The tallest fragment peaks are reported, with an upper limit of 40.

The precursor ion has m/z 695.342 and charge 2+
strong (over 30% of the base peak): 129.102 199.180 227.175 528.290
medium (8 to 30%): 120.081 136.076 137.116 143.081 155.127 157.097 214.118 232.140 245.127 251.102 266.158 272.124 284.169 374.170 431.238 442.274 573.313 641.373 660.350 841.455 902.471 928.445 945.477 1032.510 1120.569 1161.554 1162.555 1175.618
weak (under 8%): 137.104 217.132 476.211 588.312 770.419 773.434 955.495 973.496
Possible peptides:
1. GVDYNAEIPFEK[+8.0142]: secure
Modifications: a heavy SILAC label on K12 | Molecular formula: C57[13C]6H92N12[15N]2O21 | Cleavages seen: 10 of 11 | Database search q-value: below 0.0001
Identified fragments:
* 155.127 = y1
* 284.169 = y2
* 431.238 = y3
* 528.290 = y4
* 641.373 = y5
* 770.419 = y6
* 841.455 = y7
* 955.495 = y8
* 157.097 = b2
* 272.124 = b3
* 137.116 = y1-H2O
* 266.158 = y2-H2O
* 129.102 = a2
* 217.132 = internal-PF-CO
* 245.127 = internal-PF
* 374.170 = internal-PFE
* 120.081 = immonium F
* 136.076 = immonium Y

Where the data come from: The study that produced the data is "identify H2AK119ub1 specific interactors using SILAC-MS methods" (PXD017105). Biological source: Homo sapiens. Sample details: strain: HEK293T; material: nuclear extract pull-down; extract: mononucleosome pull-down, in-gel digest; bait: H2AK119ub1 mononucleosome and unmodified H2A mononucleosome mixed. Proteolytic enzyme: trypsin. Acquisition details: instrument Q Exactive, fragmentation HCD.